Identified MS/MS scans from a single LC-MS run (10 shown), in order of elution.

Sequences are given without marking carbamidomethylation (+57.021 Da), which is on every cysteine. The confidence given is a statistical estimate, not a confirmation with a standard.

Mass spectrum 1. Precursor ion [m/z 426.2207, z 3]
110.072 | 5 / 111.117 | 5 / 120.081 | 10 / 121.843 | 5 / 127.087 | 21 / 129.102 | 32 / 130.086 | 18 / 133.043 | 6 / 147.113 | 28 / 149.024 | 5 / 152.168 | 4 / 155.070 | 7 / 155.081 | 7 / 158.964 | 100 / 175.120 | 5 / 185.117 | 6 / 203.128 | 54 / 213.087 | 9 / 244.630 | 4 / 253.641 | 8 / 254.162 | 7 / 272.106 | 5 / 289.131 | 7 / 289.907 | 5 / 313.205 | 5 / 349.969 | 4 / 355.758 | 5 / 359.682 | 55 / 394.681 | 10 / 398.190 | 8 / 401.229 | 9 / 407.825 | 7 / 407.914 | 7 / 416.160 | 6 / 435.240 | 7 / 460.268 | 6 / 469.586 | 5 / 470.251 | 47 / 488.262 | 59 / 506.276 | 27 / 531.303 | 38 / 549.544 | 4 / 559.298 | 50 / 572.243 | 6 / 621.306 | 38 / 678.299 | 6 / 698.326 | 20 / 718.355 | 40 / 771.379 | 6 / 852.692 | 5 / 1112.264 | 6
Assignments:
147.11 y1
435.24 y3
506.28 y4
253.64 y4^2
621.31 y5
718.36 y6
359.68 y6^2
254.16 b2
401.23 b3
488.26 b4
559.30 b5
771.38 b7
129.10 y1-18
130.09 y1-17
470.25 b4-18
460.27 a4
531.30 a5
213.09 int. PD
289.13 int. CK
120.08 immonium F
133.04 immonium C(cam)
Candidate: RPFSAPDACKK
Assignment confidence: confident, 99%
Monoisotopic mass: 1275.6394 Da; Explained intensity: 60%; Protein's organism: Felis catus; Observed mass: 1275.640 Da

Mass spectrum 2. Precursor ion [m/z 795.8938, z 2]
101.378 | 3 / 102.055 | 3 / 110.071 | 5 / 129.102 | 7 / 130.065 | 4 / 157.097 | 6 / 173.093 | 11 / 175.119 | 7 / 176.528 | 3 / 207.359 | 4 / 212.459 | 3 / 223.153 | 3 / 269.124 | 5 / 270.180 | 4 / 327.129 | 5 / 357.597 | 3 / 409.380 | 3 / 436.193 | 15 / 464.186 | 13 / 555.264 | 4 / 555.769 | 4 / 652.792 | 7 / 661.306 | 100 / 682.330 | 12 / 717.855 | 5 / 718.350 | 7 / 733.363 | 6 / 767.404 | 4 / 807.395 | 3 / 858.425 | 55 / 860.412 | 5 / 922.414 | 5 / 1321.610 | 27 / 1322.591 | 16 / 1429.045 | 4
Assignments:
175.12 y1
858.43 y8
555.26 y10^2
1321.61 y12
661.31 y12^2
717.86 y13^2
157.10 b2
270.18 b3
733.36 b7
652.79 y12-17^2
129.10 a2
327.13 int. PDN
464.19 int. PDNH
110.07 immonium H
555.77 y10^2 M+1
718.35 y13^2 M+1
Candidate: GVIPDNHPNCVAAAR
Assignment confidence: probable, 90%
Monoisotopic mass: 1589.7733 Da; Explained intensity: 71%; Protein's organism: Felis catus; Observed mass: 1589.773 Da

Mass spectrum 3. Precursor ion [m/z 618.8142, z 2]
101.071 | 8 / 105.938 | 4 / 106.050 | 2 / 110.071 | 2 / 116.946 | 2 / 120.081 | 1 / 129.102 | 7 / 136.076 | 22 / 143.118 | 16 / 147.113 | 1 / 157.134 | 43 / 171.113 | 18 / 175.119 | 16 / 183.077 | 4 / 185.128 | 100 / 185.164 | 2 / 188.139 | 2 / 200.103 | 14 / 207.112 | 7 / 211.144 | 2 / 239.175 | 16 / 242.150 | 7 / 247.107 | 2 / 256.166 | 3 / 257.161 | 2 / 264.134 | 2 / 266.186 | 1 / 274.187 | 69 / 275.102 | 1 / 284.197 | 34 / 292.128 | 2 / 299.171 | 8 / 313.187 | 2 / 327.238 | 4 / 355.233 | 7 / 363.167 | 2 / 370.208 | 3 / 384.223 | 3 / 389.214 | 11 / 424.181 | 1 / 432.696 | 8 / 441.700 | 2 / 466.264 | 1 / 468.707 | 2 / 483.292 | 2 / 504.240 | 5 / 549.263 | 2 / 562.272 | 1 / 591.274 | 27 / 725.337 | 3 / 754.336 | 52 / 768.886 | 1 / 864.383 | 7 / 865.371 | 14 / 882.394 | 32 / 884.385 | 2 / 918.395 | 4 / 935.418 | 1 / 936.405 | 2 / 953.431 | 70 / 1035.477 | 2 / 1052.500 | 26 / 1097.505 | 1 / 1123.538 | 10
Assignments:
175.12 y1
274.19 y2
389.21 y3
504.24 y4
591.27 y5
754.34 y6
882.39 y7
441.70 y7^2
953.43 y8
1052.50 y9
1123.54 y10
562.27 y10^2
185.13 b2
284.20 b3
355.23 b4
483.29 b5
257.16 y2-17
864.38 y7-18
865.37 y7-17
432.70 y7-18^2
935.42 y8-18
936.41 y8-17
468.71 y8-17^2
1035.48 y9-17
266.19 b3-18
466.26 b5-17
157.13 a2
327.24 a4
143.12 int. AV-28
171.11 int. AV
200.10 int. AQ
242.15 int. AVA
264.13 int. QY-28
292.13 int. QY
299.17 int. VAQ
363.17 int. AQY
370.21 int. AVAQ
101.07 immonium Q
136.08 immonium Y
Candidate: IAVAQYSDDVR
Assignment confidence: confident, 99%
Monoisotopic mass: 1235.6146 Da; Explained intensity: 89%; Protein's organism: Felis catus; Observed mass: 1235.614 Da

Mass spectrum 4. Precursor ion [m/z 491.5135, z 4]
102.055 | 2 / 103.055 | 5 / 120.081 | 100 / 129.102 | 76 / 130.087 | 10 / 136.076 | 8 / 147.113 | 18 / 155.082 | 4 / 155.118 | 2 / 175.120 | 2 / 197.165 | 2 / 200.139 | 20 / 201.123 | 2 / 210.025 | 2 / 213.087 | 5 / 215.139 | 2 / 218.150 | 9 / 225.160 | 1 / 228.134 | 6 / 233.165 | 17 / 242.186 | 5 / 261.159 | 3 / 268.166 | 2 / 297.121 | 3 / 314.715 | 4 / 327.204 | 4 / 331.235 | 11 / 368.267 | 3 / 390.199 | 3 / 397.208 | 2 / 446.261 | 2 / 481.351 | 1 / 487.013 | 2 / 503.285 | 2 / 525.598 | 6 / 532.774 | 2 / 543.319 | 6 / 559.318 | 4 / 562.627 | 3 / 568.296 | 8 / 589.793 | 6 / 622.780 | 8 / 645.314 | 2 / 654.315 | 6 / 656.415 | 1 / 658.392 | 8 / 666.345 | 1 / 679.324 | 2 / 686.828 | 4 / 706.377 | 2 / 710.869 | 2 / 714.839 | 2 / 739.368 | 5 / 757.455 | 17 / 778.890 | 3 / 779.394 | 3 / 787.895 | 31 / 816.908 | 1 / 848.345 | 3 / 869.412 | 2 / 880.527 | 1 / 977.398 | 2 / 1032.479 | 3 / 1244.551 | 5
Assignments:
147.11 y1
218.15 y2
331.24 y3
446.26 y4
706.38 y6
532.77 y9^2
589.79 y10^2
654.32 y11^2
739.37 y13^2
787.90 y14^2
525.60 y14^3
568.30 y15^3
261.16 b2
656.42 b6
710.87 b12^2
816.91 b14^2
129.10 y1-18
130.09 y1-17
200.14 y2-18
201.12 y2-17
645.31 y11-18^2
778.89 y14-18^2
233.17 a2
487.01 prec-18^4
155.08 int. PG
213.09 int. PD
242.19 int. LK
268.17 int. PGL
397.21 int. PGLE
102.06 immonium E
120.08 immonium F
136.08 immonium Y
779.39 y14-18^2 M+1
Candidate: FLKPGLENSRDYPDLAK
Assignment confidence: confident, 99%
Monoisotopic mass: 1962.0211 Da; Explained intensity: 77%; Protein's organism: Felis catus; Observed mass: 1962.025 Da

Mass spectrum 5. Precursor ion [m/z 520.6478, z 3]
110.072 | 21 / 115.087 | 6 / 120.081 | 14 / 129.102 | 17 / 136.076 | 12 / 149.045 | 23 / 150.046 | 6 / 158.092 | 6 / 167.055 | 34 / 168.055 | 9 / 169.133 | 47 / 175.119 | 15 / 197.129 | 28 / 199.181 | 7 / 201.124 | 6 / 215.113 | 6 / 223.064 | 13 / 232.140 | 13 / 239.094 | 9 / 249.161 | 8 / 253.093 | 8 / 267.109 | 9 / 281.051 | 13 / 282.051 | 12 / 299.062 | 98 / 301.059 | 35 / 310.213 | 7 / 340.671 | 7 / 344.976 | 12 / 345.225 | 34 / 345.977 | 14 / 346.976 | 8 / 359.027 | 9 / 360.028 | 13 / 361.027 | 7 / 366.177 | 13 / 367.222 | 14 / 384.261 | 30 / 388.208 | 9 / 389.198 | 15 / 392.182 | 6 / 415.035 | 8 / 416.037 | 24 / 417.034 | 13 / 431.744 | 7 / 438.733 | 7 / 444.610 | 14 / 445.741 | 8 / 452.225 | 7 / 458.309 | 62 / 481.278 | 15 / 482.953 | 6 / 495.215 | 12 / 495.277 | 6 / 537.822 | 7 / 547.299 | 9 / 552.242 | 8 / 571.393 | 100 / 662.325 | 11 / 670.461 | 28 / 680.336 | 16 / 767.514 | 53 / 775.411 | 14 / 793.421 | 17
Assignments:
175.12 y1
232.14 y2
345.23 y3
458.31 y4
571.39 y5
670.46 y6
767.51 y7
384.26 y7^2
444.61 y12^3
482.95 y13^3
366.18 b3
495.22 b4
552.24 b5
680.34 b6
340.67 b6^2
793.42 b7
445.74 b8^2
495.28 b9^2
158.09 y1-17
215.11 y2-17
662.33 b6-18
775.41 b7-18
388.21 b7-18^2
201.12 a2
169.13 int. PV-28
197.13 int. PV
253.09 int. DH
267.11 int. HE
310.21 int. LPV
452.23 int. HEGK
110.07 immonium H
Candidate: IDHEGKLPVLLLGR
Assignment confidence: confident, 99%
Monoisotopic mass: 1558.9195 Da; Explained intensity: 55%; Protein's organism: Felis catus; Observed mass: 1558.922 Da

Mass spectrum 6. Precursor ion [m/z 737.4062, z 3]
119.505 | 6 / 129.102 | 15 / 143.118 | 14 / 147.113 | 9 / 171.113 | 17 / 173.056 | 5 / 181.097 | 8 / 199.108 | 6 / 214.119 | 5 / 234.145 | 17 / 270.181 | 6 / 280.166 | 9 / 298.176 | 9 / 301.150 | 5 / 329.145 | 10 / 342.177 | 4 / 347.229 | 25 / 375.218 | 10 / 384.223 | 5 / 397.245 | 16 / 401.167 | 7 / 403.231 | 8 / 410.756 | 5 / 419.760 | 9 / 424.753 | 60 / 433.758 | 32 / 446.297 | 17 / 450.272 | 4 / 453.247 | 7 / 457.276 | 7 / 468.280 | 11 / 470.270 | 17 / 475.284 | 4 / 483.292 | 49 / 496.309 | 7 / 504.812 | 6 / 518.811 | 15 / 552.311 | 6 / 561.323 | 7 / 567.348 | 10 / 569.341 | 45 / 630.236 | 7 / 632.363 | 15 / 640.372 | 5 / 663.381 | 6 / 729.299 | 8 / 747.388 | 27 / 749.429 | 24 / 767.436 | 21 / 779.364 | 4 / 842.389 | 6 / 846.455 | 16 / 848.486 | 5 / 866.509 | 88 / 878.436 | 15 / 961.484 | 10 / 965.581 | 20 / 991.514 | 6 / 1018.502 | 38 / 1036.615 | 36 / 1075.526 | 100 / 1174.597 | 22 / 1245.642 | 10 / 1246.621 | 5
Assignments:
147.11 y1
234.15 y2
347.23 y3
446.30 y4
561.32 y5
632.36 y6
747.39 y7
846.46 y8
961.48 y9
1018.50 y10
1075.53 y11
1174.60 y12
1245.64 y13
470.27 b4
569.34 b5
767.44 b7
384.22 b7^2
866.51 b8
433.76 b8^2
965.58 b9
483.29 b9^2
1036.62 b10
518.81 b10^2
129.10 y1-18
453.25 b4-17
552.31 b5-17
749.43 b7-18
375.22 b7-18^2
424.75 b8-18^2
143.12 int. VA-28
171.11 int. VA
173.06 int. GD
181.10 int. PT-18
199.11 int. PT
214.12 int. NV
270.18 int. VVA
280.17 int. VPT-18
298.18 int. VPT
329.15 int. VGGD
342.18 int. QNV
397.25 int. VVPT
401.17 int. DVDA
468.28 int. PTVVA
567.35 int. PTVVAV
Candidate: KQNVVPTVVAVGGDVDADVLSK
Assignment confidence: confident, 99%
Monoisotopic mass: 2209.1954 Da; Explained intensity: 88%; Protein's organism: Felis catus; Observed mass: 2209.197 Da

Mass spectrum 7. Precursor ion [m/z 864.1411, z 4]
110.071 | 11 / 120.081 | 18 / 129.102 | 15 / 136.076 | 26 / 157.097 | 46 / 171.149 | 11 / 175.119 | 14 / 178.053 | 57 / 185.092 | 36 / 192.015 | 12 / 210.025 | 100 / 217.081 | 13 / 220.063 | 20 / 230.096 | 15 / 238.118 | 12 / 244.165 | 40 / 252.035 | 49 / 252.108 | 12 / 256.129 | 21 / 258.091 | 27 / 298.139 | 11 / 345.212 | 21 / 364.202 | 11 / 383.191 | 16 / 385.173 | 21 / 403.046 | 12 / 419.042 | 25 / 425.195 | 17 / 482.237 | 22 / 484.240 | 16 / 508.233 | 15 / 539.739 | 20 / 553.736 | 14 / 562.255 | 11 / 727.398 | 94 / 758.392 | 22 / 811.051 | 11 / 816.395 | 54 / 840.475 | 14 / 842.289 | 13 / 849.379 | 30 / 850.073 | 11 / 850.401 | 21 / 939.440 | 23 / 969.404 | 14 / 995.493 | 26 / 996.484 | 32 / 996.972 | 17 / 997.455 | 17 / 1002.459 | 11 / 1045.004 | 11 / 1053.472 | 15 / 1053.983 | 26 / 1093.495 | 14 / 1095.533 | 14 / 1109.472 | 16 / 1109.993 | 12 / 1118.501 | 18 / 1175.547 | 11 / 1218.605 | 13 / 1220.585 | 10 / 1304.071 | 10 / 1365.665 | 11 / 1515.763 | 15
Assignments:
244.17 y2
345.21 y3
727.40 y7
364.20 y7^2
840.48 y8
1218.61 y11
1365.67 y12
939.44 y17^2
1053.47 y19^2
185.09 b2
256.13 b3
385.17 b4
484.24 b5
849.38 b8
425.20 b8^2
553.74 b10^2
129.10 y1-18
238.12 b3-18
1109.47 b20-18^2
157.10 a2
298.14 int. PAE
383.19 int. PGLD
110.07 immonium H
120.08 immonium F
1053.98 y19^2 M+1
Candidate: SPAEVNHNPCLENNGGCTHFCFALPGLDTPK
Assignment confidence: probable, 90%
Monoisotopic mass: 3452.5336 Da; Explained intensity: 41%; Protein's organism: Felis catus; Observed mass: 3452.535 Da

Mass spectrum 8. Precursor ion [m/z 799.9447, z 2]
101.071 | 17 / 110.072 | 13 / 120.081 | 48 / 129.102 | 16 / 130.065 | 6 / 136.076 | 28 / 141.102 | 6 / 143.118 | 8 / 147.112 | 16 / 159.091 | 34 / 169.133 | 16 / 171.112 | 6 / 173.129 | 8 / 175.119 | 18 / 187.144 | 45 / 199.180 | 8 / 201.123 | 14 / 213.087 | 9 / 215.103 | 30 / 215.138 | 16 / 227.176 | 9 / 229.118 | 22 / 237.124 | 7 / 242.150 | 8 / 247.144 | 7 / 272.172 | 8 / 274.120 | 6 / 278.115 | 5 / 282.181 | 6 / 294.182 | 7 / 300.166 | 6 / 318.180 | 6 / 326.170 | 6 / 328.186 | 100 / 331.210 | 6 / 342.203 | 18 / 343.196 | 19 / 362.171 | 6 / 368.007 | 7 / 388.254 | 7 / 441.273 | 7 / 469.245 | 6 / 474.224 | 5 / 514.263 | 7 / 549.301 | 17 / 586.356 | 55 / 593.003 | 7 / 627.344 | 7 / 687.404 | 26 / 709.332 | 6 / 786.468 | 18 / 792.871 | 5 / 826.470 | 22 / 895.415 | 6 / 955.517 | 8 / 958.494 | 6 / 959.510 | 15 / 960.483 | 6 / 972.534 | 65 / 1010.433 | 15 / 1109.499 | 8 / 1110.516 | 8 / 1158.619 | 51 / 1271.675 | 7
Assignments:
147.11 y1
388.25 y3
586.36 y5
687.40 y6
786.47 y7
972.53 y9
1158.62 y10
215.10 b2
328.19 b3
441.27 b4
627.34 b5
129.10 y1-18
955.52 y9-17
173.13 int. VT-28
187.14 int. TL-28
199.18 int. LL-28
201.12 int. VT
215.14 int. TL
227.18 int. LL
229.12 int. DL
242.15 int. LQ
342.20 int. DLL
343.20 int. TLQ
101.07 immonium Q
159.09 immonium W
Candidate: VDLLWGEVTPTLQK
Assignment confidence: confident, 99%
Monoisotopic mass: 1597.8716 Da; Explained intensity: 62%; Protein's organism: Felis catus; Observed mass: 1597.875 Da

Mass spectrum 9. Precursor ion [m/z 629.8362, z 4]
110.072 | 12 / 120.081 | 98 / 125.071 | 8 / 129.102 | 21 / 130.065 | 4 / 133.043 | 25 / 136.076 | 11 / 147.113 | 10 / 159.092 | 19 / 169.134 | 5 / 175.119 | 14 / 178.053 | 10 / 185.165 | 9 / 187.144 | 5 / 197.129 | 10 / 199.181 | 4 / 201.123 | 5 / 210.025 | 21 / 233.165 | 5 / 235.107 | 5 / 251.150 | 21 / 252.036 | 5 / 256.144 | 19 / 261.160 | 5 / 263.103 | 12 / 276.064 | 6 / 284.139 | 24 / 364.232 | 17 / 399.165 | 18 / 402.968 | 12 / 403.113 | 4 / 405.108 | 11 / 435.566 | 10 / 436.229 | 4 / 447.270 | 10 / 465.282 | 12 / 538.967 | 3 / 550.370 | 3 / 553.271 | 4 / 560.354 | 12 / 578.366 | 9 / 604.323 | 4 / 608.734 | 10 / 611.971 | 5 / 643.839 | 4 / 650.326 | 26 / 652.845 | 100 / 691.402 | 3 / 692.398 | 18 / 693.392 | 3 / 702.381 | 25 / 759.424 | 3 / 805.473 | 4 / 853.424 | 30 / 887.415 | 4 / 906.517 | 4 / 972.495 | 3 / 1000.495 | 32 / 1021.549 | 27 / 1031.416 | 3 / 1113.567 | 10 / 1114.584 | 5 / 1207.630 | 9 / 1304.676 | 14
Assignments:
147.11 y1
692.40 y6
805.47 y7
906.52 y8
1021.55 y9
1207.63 y10
604.32 y10^2
1304.68 y11
652.85 y11^2
435.57 y11^3
702.38 y12^2
251.15 b2
364.23 b3
465.28 b4
578.37 b5
853.42 b7
1000.50 b8
1113.57 b9
129.10 y1-18
643.84 y11-18^2
447.27 b4-18
560.35 b5-18
550.37 a5
972.50 a8
169.13 int. VP-28
197.13 int. VP
201.12 int. LS
233.17 int. FI-28
235.11 int. DF-28
256.14 int. PW-28
261.16 int. FI
263.10 int. DF
276.06 int. CD
284.14 int. PW
399.17 int. PWD
110.07 immonium H
120.08 immonium F
133.04 immonium C(cam)
159.09 immonium W
Candidate: LHITLCDFIVPWDTLSTTQKK
Assignment confidence: confident, 99%
Monoisotopic mass: 2515.3145 Da; Explained intensity: 78%; Protein's organism: Felis catus; Observed mass: 2515.316 Da

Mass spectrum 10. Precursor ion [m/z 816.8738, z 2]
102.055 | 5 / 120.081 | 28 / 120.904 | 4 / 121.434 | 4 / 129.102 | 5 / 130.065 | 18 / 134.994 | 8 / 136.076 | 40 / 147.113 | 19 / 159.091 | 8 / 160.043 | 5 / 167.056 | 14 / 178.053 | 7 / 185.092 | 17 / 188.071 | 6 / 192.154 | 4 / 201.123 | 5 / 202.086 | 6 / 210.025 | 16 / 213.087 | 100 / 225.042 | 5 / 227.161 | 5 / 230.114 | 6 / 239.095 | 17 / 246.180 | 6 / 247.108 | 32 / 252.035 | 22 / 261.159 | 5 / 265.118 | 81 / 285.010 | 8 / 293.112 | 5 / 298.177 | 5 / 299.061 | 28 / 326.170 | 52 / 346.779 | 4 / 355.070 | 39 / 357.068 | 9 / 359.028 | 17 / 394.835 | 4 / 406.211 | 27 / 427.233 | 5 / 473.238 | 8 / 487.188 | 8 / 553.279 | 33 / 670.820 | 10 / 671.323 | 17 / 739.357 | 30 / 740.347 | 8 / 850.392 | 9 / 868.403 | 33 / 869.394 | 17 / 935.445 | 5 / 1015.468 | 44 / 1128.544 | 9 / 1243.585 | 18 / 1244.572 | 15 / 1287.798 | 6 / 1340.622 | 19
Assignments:
147.11 y1
246.18 y2
406.21 y3
553.28 y4
739.36 y5
868.40 y6
1015.47 y7
1128.54 y8
1243.59 y9
1340.62 y10
670.82 y10^2
293.11 b2
129.10 y1-18
850.39 y6-18
102.06 a1
265.12 a2
185.09 int. PD-28
213.09 int. PD
261.16 int. LF
326.17 int. PDL
473.24 int. PDLF
120.08 immonium F
136.08 immonium Y
159.09 immonium W
Candidate: EYPDLFEWFCVK
Assignment confidence: confident, 99%
Monoisotopic mass: 1631.7330 Da; Explained intensity: 62%; Protein's organism: Felis catus; Observed mass: 1631.733 Da

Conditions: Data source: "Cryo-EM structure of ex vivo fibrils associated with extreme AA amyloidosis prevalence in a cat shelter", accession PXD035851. Organism(s): Felis catus. AA amyloid fibrils were extracted post-mortem from the kidney of a domestic short hair cat that died of renal failure in a shelter with high AA amyloidosis prevalence. The fibril extract was analysed by cryo-EM for structure and by LC-MS/MS to identify the fibril protein (serum amyloid A). There is a single proteomics run and no comparison groups. Kidney amyloid fibrils extracted by collagenase digestion, Tris-EDTA homogenisation and water extraction; urea/DTT solubilised, alkylated, trypsin digested, C18 cleanup; nanoLC C18 70 min gradient, Q Exactive positive mode, top-10 HCD DDA. Sample details: strain: domestic short hair; material: kidney; health: AA amyloidosis with renal failure; setting: animal shelter. The proteins were cleaved with trypsin. Spectra were acquired by HCD fragmentation; the instrument was Q Exactive.